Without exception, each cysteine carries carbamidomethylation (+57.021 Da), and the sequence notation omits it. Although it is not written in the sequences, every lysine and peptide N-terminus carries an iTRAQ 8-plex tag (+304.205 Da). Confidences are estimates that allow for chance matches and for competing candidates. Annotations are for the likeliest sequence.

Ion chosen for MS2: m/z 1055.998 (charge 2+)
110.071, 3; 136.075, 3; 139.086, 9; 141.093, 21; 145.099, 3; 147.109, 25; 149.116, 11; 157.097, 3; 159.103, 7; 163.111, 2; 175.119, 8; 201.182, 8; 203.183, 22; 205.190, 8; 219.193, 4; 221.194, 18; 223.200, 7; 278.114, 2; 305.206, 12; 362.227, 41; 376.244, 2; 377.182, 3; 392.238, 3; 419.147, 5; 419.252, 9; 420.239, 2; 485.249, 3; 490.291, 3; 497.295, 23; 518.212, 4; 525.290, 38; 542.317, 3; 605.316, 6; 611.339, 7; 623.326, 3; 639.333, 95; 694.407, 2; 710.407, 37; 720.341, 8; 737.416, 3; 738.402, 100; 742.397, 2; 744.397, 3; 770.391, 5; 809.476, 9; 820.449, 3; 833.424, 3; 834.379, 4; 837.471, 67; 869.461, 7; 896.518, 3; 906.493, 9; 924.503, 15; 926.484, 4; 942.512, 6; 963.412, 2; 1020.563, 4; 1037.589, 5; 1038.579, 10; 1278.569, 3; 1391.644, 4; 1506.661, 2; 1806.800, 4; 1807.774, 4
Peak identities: 175.119: y1 +R; 485.249: y3 +FY; 834.379: y6 +YGE; 963.412: y7 +E; 1278.569: y10 +SVE; 1391.644: y11 +I; 1506.661: y12 +D; 419.252: b1 +N; 490.291: b2 +A; 605.316: b3 +D; 720.341: b4 +D; 833.424: b5 +I; 136.075: immonium Y
Leading candidate: NADDISVEEYGEFYR
Confidence in the match: good
Mods: only the fixed ones; Elemental formula: C86[13C]7H135N22[15N]O33; Explained intensity: 8%; Bonds covered: 9 of 14; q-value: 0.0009; Protein match: Heat shock protein 83 (C7M84_005288, A0A423TIC0); Organism: Penaeus vannamei; Residues whose order the peaks leave open: S6-E8, Y10-E12, F13-Y14

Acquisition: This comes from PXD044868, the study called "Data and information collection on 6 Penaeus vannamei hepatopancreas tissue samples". This sample is of Penaeus vannamei origin. The proteins underwent trypsin digestion. Data acquired on Q Exactive HF.